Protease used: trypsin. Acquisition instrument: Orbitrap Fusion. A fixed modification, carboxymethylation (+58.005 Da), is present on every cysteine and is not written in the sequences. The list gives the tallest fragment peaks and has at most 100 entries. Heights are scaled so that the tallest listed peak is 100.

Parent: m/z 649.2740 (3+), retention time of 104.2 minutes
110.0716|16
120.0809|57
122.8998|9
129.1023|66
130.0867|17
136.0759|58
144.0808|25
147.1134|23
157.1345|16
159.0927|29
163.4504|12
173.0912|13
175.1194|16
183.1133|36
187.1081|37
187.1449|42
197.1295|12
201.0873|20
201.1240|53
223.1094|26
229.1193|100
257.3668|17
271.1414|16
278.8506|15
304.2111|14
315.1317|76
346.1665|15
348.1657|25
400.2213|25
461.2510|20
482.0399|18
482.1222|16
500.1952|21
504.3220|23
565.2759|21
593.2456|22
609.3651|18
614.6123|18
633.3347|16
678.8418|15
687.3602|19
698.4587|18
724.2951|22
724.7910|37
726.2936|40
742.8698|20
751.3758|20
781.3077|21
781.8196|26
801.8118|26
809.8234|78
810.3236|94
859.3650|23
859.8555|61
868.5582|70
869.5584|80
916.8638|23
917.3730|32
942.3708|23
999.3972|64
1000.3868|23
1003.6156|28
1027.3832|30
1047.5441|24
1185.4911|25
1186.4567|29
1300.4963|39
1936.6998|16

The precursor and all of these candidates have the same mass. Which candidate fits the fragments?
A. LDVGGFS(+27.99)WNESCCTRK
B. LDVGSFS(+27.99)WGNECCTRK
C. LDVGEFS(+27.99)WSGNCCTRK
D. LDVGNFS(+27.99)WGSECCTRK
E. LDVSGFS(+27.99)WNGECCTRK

D.

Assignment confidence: very likely, 90%
Annotated peaks: {"147.1134": "y1", "565.2759": "y4", "726.2936": "y5", "942.3708": "y7", "999.3972": "y8", "500.1952": "y8^2+", "593.2456": "y9^2+", "1300.4963": "y10", "724.2951": "y11^2+", "781.3077": "y12^2+", "809.8234": "y13^2+", "859.3650": "y14^2+", "916.8638": "y15^2+", "229.1193": "b2", "129.1023": "y1-H2O", "130.0867": "y1-NH3", "201.1240": "a2", "271.1414": "internal VGN", "120.0809": "immonium F", "159.0927": "immonium W", "724.7910": "y11^2+ iso1", "810.3236": "y13^2+ iso1", "917.3730": "y15^2+ iso1"}